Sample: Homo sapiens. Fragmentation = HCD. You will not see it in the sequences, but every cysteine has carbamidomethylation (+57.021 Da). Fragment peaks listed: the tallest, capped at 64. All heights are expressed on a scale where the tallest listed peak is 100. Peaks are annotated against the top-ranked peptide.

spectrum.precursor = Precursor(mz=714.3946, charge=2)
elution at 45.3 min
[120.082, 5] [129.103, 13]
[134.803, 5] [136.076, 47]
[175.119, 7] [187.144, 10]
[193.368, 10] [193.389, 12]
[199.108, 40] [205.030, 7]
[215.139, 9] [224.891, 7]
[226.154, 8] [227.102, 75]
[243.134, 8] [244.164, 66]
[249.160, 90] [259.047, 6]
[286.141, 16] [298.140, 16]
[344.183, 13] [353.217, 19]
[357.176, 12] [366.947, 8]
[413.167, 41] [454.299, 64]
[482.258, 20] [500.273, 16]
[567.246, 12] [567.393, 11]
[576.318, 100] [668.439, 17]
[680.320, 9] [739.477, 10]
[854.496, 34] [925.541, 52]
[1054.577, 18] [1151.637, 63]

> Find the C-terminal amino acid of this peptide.
K, lysine.

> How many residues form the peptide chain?
A total of 13 residues.

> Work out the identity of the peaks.
244.164: y2 +PK, 454.299: y4 +PL, 567.393: y5 +L, 668.439: y6 +T, 739.477: y7 +A, 854.496: y8 +D, 925.541: y9 +A, 1054.577: y10 +E, 1151.637: y11 +P, 576.318: y11^2+, 129.103: y1-H2O, 226.154: y2-H2O, 249.160: a2, 187.144: internal-TL-CO, 199.108: internal-PE-CO, 215.139: internal-TL, 227.102: internal-PE, 298.140: internal-PEA, 413.167: internal-PEAD, 136.076: Y immonium

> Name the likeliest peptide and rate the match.
YIPEADATLPLPK
Match confidence: 0.99

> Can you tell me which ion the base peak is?
The peak at m/z 576.318 is assigned to y11^2+, which represents the last 11 residues (PEADATLPLPK), charge 2+.

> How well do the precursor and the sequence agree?
The m/z calculates to 714.3927, so the error is +2.7 ppm.

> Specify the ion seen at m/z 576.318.
The signal at m/z 576.318 corresponds to y11^2+, namely the last 11 residues (PEADATLPLPK), charge 2+.